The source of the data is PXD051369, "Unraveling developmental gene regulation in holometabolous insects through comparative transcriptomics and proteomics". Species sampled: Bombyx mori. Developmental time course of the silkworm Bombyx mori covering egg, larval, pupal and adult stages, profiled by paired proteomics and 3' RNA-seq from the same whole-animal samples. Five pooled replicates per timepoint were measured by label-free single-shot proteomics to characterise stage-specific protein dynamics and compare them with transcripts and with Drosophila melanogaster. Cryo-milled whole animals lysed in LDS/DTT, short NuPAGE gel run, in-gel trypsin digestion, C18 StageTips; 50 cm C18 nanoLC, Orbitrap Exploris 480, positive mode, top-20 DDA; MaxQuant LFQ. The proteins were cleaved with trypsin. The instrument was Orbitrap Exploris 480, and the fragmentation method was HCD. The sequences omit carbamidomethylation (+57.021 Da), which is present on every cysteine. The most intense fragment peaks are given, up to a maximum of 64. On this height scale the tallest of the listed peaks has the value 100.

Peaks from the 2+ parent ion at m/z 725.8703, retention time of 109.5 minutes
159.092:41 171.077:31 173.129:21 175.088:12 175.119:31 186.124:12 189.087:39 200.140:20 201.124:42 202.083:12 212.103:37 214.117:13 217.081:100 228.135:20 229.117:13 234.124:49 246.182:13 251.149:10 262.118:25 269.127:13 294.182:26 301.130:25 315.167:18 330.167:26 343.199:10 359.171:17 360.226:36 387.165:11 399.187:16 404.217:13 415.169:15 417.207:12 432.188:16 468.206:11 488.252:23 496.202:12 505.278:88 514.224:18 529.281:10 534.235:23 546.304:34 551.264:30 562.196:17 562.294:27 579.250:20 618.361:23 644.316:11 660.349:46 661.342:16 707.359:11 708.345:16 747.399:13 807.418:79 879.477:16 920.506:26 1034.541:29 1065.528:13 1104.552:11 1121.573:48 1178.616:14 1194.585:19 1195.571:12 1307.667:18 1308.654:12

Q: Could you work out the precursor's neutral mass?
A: Take the m/z, subtract 1.00728, multiply what remains by 2, and you get 1449.726 Da.

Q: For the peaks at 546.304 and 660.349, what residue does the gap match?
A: The residue matching the gap of 114.045 is asparagine (N), residue mass 114.043.

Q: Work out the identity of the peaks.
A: y2 +VK 246.182, y3 +N 360.226, y4 +W 546.304, y5 +N 660.349, y6 +F 807.418, y6++ 404.217, y7 +L 920.506, y8 +N 1034.541, y9 +S 1121.573, b2 +TD 217.081, b3 +L 330.167, b6 +SNL 644.316, y3-NH3 343.199, y4-NH3 529.281, y9-NH3 1104.552, b4-H2O 399.187, b5-NH3 514.224, a2 189.087, int(LSN) 315.167, imm W 159.092

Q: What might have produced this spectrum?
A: {"TDLSNLFNWNVK": "99%"}
Apparently also in the isolation window: NFELNIHLEGNFELTGATR (3+, m/z 725.70): y1 175.119, b2 262.118, y5 505.278, y6 618.361, y7 747.399, y11 1194.585, y12 1307.667